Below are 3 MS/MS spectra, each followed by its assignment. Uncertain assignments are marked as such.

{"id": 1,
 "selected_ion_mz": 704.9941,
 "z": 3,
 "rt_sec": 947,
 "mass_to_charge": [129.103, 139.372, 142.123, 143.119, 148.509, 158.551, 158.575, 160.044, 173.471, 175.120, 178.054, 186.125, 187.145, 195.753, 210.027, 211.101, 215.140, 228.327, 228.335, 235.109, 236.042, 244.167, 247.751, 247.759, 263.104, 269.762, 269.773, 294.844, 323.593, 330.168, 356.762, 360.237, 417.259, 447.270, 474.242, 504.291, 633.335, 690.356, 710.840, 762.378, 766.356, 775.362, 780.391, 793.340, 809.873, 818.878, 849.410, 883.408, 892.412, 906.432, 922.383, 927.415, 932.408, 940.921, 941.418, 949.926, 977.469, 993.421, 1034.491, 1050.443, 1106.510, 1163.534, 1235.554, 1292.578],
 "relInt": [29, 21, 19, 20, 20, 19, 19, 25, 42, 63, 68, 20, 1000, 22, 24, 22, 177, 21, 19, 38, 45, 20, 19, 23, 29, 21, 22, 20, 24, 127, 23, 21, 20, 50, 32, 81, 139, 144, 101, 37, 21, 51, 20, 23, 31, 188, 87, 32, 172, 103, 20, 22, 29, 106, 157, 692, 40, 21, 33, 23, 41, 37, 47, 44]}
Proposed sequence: TIDFSEKEEQSEGESGK[Carbamidomethyl]R
Assignment confidence: 0.25
Lower-ranked matches: TIDFSEK[Carbamidomethyl]EEQSEGESGKR, 0.25; TIDFSEKE[Carbamidomethyl]EQSEGESGKR, 0.20; TIDFSEKEE[Carbamidomethyl]QSEGESGKR, 0.15
The doubt is over which residue is modified.
Precursor neutral mass: 2111.960 Da
Annotation for the first candidate: 187.145 [a2+], 949.926 [y16++], 818.878 [y14++], 215.140 [b2+], 892.412 [y15++], 941.418 [y16-NH3++], 690.356 [y6+], 633.335 [y5+], 330.168 [b3+], 940.921 [y16-H2O++], 906.432 [y8+], 710.840 [y12++], 504.291 [y4+], 175.120 [y1+], 775.362 [y13++], 1292.578 [y11+], 235.109 [internal FS], 1163.534 [y10+], 1034.491 [y9+], 883.408 [y15-H2O++], 809.873 [y14-H2O++], 263.104 [internal DF], 360.237 [y2+], 766.356 [y13-H2O++], 417.259 [y3+]

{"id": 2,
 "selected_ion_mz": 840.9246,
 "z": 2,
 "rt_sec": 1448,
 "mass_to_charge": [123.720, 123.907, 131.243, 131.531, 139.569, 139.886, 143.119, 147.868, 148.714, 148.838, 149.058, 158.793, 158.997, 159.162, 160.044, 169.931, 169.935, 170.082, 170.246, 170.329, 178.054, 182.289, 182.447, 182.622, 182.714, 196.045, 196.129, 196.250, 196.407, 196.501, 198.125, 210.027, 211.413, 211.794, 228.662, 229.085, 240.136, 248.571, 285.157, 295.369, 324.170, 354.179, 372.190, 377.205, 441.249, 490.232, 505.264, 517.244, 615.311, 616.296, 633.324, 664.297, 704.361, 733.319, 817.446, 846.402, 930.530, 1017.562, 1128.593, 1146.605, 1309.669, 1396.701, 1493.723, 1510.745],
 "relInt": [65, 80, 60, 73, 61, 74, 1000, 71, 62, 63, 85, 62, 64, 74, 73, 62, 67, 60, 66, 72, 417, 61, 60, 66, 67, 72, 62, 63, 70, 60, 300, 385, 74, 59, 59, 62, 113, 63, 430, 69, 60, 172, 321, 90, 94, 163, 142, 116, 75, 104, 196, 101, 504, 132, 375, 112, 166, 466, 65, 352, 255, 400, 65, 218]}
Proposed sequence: [Carbamidomethyl]-INSYESLLAQQTEK
Assignment confidence: 0.80
Precursor neutral mass: 1679.835 Da
Annotation: 143.119 [a1+], 704.361 [y6+], 1017.562 [y9+], 285.157 [b2+], 1396.701 [y12+], 817.446 [y7+], 1146.605 [y10+], 372.190 [b3+], 1309.669 [y11+], 1510.745 [y13+], 633.324 [y5+], 354.179 [b3-H2O+], 930.530 [y8+], 505.264 [y4+], 733.319 [b6-H2O+], 517.244 [b4-H2O+], 846.402 [b7-H2O+], 616.296 [y5-NH3+], 664.297 [b5+], 441.249 [internal LAQQ], 377.205 [y3+], 615.311 [y5-H2O+], 1493.723 [y13-NH3+], 1128.593 [y10-H2O+]

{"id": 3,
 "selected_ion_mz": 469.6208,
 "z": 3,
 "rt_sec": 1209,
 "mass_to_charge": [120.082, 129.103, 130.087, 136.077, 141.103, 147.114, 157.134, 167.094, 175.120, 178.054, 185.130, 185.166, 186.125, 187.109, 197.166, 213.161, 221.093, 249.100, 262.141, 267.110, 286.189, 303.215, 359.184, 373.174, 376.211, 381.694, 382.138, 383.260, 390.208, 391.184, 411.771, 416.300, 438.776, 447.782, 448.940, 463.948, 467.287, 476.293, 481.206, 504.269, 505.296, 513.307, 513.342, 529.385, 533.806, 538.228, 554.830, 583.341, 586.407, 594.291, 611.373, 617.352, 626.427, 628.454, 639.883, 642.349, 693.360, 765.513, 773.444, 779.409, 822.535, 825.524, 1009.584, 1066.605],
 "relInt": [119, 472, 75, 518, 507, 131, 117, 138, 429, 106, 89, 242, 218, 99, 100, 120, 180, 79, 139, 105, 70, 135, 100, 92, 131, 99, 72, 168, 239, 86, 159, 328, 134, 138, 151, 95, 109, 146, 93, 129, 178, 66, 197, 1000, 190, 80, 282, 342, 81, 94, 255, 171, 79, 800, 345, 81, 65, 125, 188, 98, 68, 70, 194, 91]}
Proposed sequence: [Carbamidomethyl]-KLVDEHVLIKR
Assignment confidence: 0.70
Lower-ranked matches: KLVD[Carbamidomethyl]EHVLIKR, 0.05
The doubt is over which residue is modified.
Precursor neutral mass: 1405.841 Da
Annotation for the first candidate: 529.385 [y4+], 628.454 [y5+], 141.103 [b2-H2O++], 175.120 [y1+], 416.300 [y3+], 554.830 [y9++], 611.373 [y10++], 185.166 [internal LV-CO], 390.208 [b6++], 186.125 [b1+], 1009.584 [y8+], 505.296 [y8++], 383.260 [y6++], 447.782 [y7++], 303.215 [y2+], 438.776 [y7-H2O++], 765.513 [y6+], 213.161 [internal LV], 267.110 [internal EH], 381.694 [b6-NH3++], 779.409 [b6+], 463.948 [prec-NH3+++], 481.206 [internal VDEH], 642.349 [b5+], 249.100 [internal EH-H2O], 382.138 [internal DEH], 286.189 [y2-NH3+], 513.307 [b4+]

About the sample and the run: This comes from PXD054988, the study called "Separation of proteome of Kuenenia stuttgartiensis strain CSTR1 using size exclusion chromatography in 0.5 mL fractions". The specimen is from Candidatus Kuenenia stuttgartensis. Conditions of this sample: run type: fraction series; strain: CSTR1; material: cell extract; extract: size exclusion fraction F18 (0.5 mL); fraction: F18. The digestion used trypsin. Spectra from Orbitrap Fusion, fragmentation method HCD.